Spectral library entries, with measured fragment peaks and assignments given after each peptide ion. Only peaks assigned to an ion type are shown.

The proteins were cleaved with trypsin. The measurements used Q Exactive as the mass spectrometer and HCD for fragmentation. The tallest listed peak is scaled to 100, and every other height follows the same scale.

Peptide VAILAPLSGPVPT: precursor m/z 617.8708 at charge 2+
211.143 (1.9) = internal PL
217.118 (100.0) = y2+
284.196 (14.8) = b3+
298.175 (3.5) = y3-H2O+
298.212 (5.5) = internal AIL
341.181 (5.4) = internal SGPV
355.194 (2.3) = internal PLSG
369.249 (8.5) = internal AILA
397.280 (5.2) = b4+
440.322 (4.2) = a5+
452.250 (3.3) = y5-H2O+
468.316 (7.8) = b5+
470.260 (1.9) = y5+
551.318 (28.5) = internal PLSGPV
557.292 (2.3) = y6+
565.370 (3.1) = b6+
749.421 (2.2) = y8-H2O+
765.485 (2.0) = b8+
767.428 (17.4) = y8+
804.497 (1.9) = b9-H2O+
822.506 (6.0) = b9+
838.465 (4.3) = y9+
1018.626 (3.4) = b11+
Confidence: 99%